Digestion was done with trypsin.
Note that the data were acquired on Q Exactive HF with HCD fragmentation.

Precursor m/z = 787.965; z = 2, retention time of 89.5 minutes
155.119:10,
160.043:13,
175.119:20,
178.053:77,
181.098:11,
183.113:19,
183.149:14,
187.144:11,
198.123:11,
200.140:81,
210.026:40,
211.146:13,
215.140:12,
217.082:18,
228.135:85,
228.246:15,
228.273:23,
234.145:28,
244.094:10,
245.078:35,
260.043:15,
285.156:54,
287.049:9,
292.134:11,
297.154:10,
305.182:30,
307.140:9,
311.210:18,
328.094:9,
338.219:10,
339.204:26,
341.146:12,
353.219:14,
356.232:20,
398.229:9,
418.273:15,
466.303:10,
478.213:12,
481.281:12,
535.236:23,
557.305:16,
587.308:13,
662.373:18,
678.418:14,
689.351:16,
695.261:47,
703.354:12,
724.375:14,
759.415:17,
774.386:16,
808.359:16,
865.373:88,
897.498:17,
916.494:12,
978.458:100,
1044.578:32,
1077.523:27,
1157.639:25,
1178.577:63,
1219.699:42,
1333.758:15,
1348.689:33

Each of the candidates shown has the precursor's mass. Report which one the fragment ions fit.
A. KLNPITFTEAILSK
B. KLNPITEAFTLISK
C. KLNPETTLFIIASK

(C)

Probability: 99%
Fragment annotation: y2 = 234.145 | y3 = 305.182 | y4 = 418.273 | y6 = 678.418 | y11 = 1219.699 | y12 = 1333.758 | b3 = 356.232 | b8 = 897.498 | b9 = 1044.578 | b10 = 1157.639 | b3-H2O = 338.219 | b3-NH3 = 339.204
Likely co-fragmented peptide: NLGLTVIGIC(cam)GSDEK/2 at m/z 788.41, with b2 = 228.135 | b3 = 285.156 | y4 = 478.213 | y5 = 535.236 | y7 = 808.359 | y8 = 865.373 | y9 = 978.458 | y10 = 1077.523 | y11 = 1178.577 | y13 = 1348.689